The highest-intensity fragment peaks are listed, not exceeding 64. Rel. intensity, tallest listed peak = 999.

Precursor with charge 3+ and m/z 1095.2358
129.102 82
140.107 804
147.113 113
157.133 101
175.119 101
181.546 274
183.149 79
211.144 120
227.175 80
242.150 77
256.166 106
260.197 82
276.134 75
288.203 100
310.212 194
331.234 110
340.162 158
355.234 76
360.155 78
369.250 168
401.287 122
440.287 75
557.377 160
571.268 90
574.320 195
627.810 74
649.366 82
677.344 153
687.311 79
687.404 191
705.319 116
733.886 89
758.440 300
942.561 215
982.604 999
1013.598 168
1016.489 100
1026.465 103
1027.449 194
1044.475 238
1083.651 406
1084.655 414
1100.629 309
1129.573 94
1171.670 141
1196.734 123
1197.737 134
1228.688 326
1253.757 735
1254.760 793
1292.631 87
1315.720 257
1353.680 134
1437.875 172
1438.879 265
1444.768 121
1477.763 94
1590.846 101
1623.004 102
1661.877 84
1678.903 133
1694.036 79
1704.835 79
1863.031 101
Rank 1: QFIDSNPNQPLVILEMESGASAK[+56.0262]ALNEALK
Confidence: 0.90
Modified residues: propionylation on K23; Chemical formula: C144H235N37O48S; Mass error: +1.5 ppm; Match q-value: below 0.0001; Protein match: Alanine--tRNA ligase, cytoplasmic (AARS1, P49588); Residues: 847-876; Species: Homo sapiens; Precursor neutral mass: 3282.686 Da
Peaks accounted for: 129.102 [y(1)-H2O], 147.113 [y(1)], 260.197 [y(2)], 276.134 [b(2)], 310.212 [int(PLV)], 331.234 [y(3)], 340.162 [int(PNQ)], 369.250 [int(K[+56.0262]AL)], 440.287 [int(AK[+56.0262]AL)], 574.320 [y(5)], 649.366 [int(PNQPLV)], 687.311 [b(6)-H2O], 687.404 [y(6)], 705.319 [b(6)], 758.440 [y(7)], 942.561 [y(8)], 1013.598 [y(9)], 1026.465 [b(9)-H2O], 1027.449 [b(9)-NH3], 1044.475 [b(9)], 1100.629 [y(10)], 1171.670 [y(11)], 1228.688 [y(12)], 1315.720 [y(13)], 1353.680 [b(12)], 1444.768 [y(14)], 1704.835 [y(16)]

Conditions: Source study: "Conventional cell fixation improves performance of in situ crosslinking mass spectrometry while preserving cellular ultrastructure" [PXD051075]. Species in the dataset: Escherichia coli and Homo sapiens. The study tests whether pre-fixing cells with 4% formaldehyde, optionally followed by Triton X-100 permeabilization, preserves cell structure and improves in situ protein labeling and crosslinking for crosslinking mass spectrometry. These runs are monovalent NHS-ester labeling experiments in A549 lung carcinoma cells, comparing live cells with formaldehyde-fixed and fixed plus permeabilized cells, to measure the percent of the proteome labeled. Experimental condition: strain: A549; material: cells; treatment: no fixation; dose: 1 mM labeling reagent; time: 30 min labeling; medium: Ham's F-12K with 10% FBS. Enzymatic digestion was performed using trypsin. Mass spectrometer: Orbitrap Eclipse. Fragmentation method: HCD.